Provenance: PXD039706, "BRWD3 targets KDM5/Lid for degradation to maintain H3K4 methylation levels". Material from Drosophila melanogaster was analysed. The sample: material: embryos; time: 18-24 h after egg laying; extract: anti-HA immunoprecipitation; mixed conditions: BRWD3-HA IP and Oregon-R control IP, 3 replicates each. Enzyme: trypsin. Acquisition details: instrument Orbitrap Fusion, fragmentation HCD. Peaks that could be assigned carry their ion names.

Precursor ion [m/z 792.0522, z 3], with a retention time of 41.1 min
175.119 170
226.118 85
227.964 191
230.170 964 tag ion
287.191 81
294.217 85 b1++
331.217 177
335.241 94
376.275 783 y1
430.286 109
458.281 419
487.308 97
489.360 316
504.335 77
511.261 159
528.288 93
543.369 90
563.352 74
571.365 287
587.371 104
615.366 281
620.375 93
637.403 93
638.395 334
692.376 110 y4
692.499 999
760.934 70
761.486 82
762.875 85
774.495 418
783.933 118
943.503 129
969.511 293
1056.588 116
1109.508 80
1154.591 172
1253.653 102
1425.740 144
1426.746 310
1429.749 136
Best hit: [TMT6plex]-K[TMT6plex]IEC[Carbamidomethyl]TSDDDC[Carbamidomethyl]SNDK[TMT6plex], 60%